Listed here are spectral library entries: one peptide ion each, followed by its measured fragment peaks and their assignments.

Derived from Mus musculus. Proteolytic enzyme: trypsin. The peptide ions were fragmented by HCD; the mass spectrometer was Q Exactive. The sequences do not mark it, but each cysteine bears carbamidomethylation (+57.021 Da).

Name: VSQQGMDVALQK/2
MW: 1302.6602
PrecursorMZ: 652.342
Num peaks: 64
92.165 13
101.071 93 immonium Q
102.055 8
105.066 9
110.072 9
120.081 11
129.066 9
129.103 38 y1-H2O
130.087 10 y1-NH3
136.076 12
141.102 12
147.113 31 y1
157.097 12
159.113 17 a2
169.098 18 b2-H2O
175.106 17
175.121 32
181.097 23
185.092 17
187.108 14 b2
199.108 18
203.103 15
209.091 24
216.098 23
230.114 19
240.098 10
244.166 9
257.127 12
257.161 10 y2-H2O
258.145 14 y2-NH3
274.188 38
275.170 12 y2
297.157 16 b3-H2O
310.141 16
331.161 8
332.195 12
375.169 17
388.257 15 y3
393.178 43
403.231 18
411.187 16
428.214 11
459.294 23 y4
474.746 24
521.237 17
532.272 21
539.249 21
550.284 28 y10-H2O^2
558.364 17 y5
588.310 8
633.323 100
673.385 15 y6
746.406 76
857.432 18
861.451 53 y8
874.464 49
884.480 13
932.435 14
948.484 20
972.484 16 y9-NH3
975.519 22
976.509 11
989.500 21 y9
1076.550 18
Estimated confidence: very high

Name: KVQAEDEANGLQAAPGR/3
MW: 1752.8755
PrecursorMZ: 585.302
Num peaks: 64
128.082 8
129.103 56
130.086 16
136.076 100
143.118 10
147.113 32
152.071 37
157.134 14
159.077 9
171.112 8
175.119 35 y1
185.128 12
201.125 11
204.134 8
209.139 16
217.137 25
220.134 8
228.134 17
237.133 15
244.092 8
244.165 11
245.076 9
255.144 8
261.155 10
265.125 9
265.156 83
279.097 9
279.155 13
283.145 12
291.160 9
293.149 14
299.171 9
329.192 20 y3
359.202 20
399.198 16
400.235 10 y4
416.197 13
444.728 8
455.225 10
471.268 33 y5
496.251 15
502.182 10
521.744 12 b10^2
557.304 44
566.277 8
567.281 17
568.265 22
575.780 8
582.300 14 y6-NH3
599.329 39 y6
644.297 13
757.381 20
794.327 12
800.370 8 b7
801.417 9
870.468 10
871.411 8 b8
875.415 44
876.413 44
878.417 10
888.451 21
924.381 8
931.490 11
1042.478 10 b10
Estimated confidence: very high

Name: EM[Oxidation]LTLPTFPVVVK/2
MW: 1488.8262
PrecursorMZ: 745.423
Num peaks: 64
120.081 3 immonium F
129.103 2 y1-H2O
136.075 2
147.113 6 y1
167.082 5
169.133 3 int. PV-CO
171.113 2 int. PT-CO
181.097 3 int. PT-H2O
185.092 4
187.144 6 int. LT-CO
195.077 8
196.061 22
197.129 10 int. PV
199.108 2 int. PT
213.087 11 b2-CH4SO
215.139 6 int. LT
233.131 2 int. M[Oxidation]L-CO
246.181 7 y2
259.075 40 b2-H2O
261.127 3 int. M[Oxidation]L
277.086 37 b2
296.197 8 int. PVV
326.172 5 b3-CH4SO
328.166 4 int. PTF-H2O
344.162 9
345.250 5 y3
346.179 2 int. PTF
362.174 3 a3
372.160 16 b3-H2O
390.170 13 b3
395.265 4 int. PVVV
409.206 5
429.180 3
443.774 7 y8^2
445.211 3
455.197 48
457.192 2
473.207 40 b4-H2O
473.275 2
491.217 8 b4
500.318 2 y9^2
522.293 2
540.290 3
541.372 26 y5
542.296 7 int. PTFPV
568.280 4
576.307 2 a5
586.296 8 b5-H2O
604.297 2 b5
613.373 2
623.349 2
640.749 3
641.364 11 int. PTFPVV
688.441 6 y6
722.423 3
740.439 7
789.486 4 y7
868.525 4 y8-H2O
886.541 100 y8
905.486 2
976.509 2
999.625 18 y9
1100.674 17 y10
1213.758 13 y11
Estimated confidence: very high

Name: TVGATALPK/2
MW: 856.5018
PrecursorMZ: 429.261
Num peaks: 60
70.065 7 immonium P
72.081 18 immonium V
74.060 7 a1
84.045 4
84.081 5 immonium K-NH3
86.097 61 immonium L/I
88.039 1
92.165 1
98.985 1
101.071 11
102.055 2
110.072 3
120.081 3
128.107 3
129.103 9 y1-H2O
130.087 1 y1-NH3
136.076 2
143.118 2
147.113 4 y1
155.118 1
157.097 1 int. VG
171.113 2
173.129 100 a2
175.119 7
183.113 5 b2-H2O
185.165 3
197.129 2
199.181 27
201.124 23 b2
211.108 2
212.103 2 int. GAT-H2O
213.161 1
215.139 2
226.156 3 y2-H2O
227.176 8
230.114 2 int. GAT
243.134 2
244.166 27 y2
258.145 3 b3
283.141 5
289.162 12
301.152 9 int. GATA
339.168 2
356.219 1
357.249 2 y3
359.030 1
386.242 3
387.200 4
396.223 2
404.190 2
414.236 4
500.284 2
503.258 6
529.334 1 y5
600.370 1 y6
614.289 1
628.344 1
632.301 23
657.394 25 y7
745.384 6
Estimated confidence: very high